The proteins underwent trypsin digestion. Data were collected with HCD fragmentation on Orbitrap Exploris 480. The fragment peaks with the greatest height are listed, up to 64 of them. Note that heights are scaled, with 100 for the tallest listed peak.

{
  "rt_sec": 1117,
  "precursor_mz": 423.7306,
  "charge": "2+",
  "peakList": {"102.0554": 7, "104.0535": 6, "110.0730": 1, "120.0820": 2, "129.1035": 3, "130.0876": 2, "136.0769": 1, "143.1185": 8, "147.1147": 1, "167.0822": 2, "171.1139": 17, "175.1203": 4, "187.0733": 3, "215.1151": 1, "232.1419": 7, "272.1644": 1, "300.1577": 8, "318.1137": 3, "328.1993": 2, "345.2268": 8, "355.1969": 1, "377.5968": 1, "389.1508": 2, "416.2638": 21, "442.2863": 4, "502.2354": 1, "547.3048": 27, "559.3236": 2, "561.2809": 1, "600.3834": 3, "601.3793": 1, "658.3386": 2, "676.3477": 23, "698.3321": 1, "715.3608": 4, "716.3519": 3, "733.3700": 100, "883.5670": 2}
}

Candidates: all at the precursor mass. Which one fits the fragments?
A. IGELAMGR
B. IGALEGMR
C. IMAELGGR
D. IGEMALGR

D, IGEMALGR. Matched b and y ion counts: 7 for A, 4 for B, 3 for C and 10 for D.

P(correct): 0.99
Interpreted peaks: 175.1203 y1 +R; 232.1419 y2 +G; 345.2268 y3 +L; 416.2638 y4 +A; 547.3048 y5 +M; 676.3477 y6 +E; 733.3700 y7 +G; 171.1139 b2 +IG; 300.1577 b3 +E; 502.2354 b5 +MA; 215.1151 y2-NH3; 328.1993 y3-NH3; 658.3386 y6-H2O; 715.3608 y7-H2O; 143.1185 a2; 272.1644 a3; 187.0733 internal GE; 318.1137 internal GEM; 389.1508 internal GEMA; 102.0554 E immonium; 104.0535 M immonium